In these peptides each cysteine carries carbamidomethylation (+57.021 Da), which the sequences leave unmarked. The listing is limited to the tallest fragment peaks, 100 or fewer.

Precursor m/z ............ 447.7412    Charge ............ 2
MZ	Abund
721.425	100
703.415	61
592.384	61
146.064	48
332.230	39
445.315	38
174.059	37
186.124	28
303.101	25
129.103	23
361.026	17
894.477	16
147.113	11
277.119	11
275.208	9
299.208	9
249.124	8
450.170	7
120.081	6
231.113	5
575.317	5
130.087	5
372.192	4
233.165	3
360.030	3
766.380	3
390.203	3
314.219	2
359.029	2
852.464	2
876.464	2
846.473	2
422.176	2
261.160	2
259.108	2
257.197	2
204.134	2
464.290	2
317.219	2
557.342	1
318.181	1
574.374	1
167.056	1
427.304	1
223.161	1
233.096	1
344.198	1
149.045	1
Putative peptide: [+42.0106]-MEFLGKK - very strong
Modified residues: acetylation on the N-terminus
Molecular formula: C41H67N9O11S
Monoisotopic mass: 893.4681 Da
Precursor mass error: -0.3 ppm
Share of listed intensity explained: 91%
Bonds covered: 6 of 6
Source protein: Fatty acid-binding protein, muscle (LOC113493519, A0A7E5VGA5)
Organism: Trichoplusia ni
Precursor neutral mass: 893.468 Da
Fragment ions: 721.425 [y6], 703.415 [y6-H2O], 592.384 [y5], 146.064 [a1], 332.230 [y3], 445.315 [y4], 174.059 [b1], 186.124 [internal GK], 303.101 [b2], 129.103 [y1-H2O], 894.477 [precursor], 147.113 [y1], 277.119 [internal EF], 275.208 [y2], 299.208 [internal LGK], 249.124 [internal EF-CO], 450.170 [b3], 120.081 [imm F], 130.087 [y1-NH3], 372.192 [internal EFL-H2O], 233.165 [internal FL-CO], 390.203 [internal EFL], 314.219 [y3-H2O], 422.176 [a3], 261.160 [internal FL], 259.108 [internal EF-H2O], 257.197 [y2-H2O], 318.181 [internal FLG], 427.304 [y4-H2O], 223.161 [y4^2]

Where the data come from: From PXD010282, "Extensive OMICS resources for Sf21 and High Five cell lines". Species in the dataset: Spodoptera frugiperda and Trichoplusia ni. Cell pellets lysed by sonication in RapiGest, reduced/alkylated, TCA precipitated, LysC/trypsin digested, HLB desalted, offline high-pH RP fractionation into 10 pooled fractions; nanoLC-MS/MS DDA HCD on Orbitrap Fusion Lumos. Conditions of this sample: strain: High Five; material: cells; extract: tryptic peptides, high pH reversed-phase prefractionated; method: MaxQuant Andromeda peak list, HCD FTMS. Digestion protease: trypsin. Fragment m/z values are singly charged equivalents where a charge could be assigned, and as recorded otherwise.